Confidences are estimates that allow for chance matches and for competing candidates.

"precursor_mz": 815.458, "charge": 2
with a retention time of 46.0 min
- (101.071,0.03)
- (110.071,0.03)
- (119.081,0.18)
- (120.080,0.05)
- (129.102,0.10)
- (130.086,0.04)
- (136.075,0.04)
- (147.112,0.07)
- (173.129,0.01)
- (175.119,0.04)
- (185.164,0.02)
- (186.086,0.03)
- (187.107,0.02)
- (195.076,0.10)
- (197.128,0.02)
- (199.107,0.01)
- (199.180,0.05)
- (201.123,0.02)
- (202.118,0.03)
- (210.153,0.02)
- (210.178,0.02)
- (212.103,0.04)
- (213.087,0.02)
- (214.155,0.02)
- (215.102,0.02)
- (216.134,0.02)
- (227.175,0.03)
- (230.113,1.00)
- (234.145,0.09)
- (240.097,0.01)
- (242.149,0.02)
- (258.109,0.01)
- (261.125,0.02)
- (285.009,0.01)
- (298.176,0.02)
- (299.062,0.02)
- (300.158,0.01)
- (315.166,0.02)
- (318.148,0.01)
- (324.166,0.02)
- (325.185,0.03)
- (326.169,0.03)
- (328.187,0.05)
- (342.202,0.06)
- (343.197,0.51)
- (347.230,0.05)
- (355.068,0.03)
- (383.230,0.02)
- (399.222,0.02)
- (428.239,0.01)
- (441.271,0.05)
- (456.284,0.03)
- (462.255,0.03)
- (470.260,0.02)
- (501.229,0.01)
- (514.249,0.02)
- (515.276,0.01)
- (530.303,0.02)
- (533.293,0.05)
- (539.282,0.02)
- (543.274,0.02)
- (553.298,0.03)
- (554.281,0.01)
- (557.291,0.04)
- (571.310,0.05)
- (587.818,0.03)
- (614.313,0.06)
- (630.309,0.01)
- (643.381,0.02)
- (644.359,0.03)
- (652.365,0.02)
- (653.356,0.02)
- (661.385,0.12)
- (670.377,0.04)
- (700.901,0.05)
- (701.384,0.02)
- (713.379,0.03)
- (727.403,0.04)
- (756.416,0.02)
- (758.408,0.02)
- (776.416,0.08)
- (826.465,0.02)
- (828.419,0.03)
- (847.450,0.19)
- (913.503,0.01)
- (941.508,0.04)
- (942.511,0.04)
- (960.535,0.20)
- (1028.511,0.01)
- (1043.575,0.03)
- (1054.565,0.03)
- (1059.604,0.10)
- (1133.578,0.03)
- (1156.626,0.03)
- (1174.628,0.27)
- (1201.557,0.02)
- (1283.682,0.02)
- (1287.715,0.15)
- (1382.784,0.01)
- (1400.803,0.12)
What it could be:
* TQLIDVIADKADLSK, 99%
Chemical formula: C71H124N18O25
Intensity explained: 77%
Measured neutral mass: 1628.901 Da
Residues the ladder does not order: T1-Q2
Assignments: y1 147.11, y2 234.15, y3 347.23, y4 462.26, y5 533.29, y6 661.39, y7 776.42, y8 847.45, y9 960.54, y10 1059.60, y10^2 530.30, y11 1174.63, y11^2 587.82, y12 1287.72, y12^2 644.36, y13 1400.80, y13^2 700.90, b2 230.11, b3 343.20, b4 456.28, b5 571.31, b6 670.38, b12 1283.68, y1-18 129.10, y1-17 130.09, y2-18 216.13, y6-18 643.38, y7-18 758.41, y11-18 1156.63, y13-18 1382.78, y14-17^2 756.42, b2-18 212.10, b2-17 213.09, b3-18 325.19, b3-17 326.17, b5-18 553.30, b5-17 554.28, b6-18 652.37, b6-17 653.36, a2 202.12, internal-LS-28 173.13, internal-DV-28 187.11, internal-LI-28 199.18, internal-LS 201.12, internal-QL-28 214.16, internal-DV 215.10, internal-LI 227.18, internal-QL 242.15, internal-IAD 300.16, internal-ADK 315.17, internal-IDV 328.19, internal-LID 342.20, internal-DVIA 399.22, internal-LIDV 441.27, internal-QLID 470.26, imm(Q) 101.07

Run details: The digest was prepared with trypsin. Acquired on Q Exactive HF.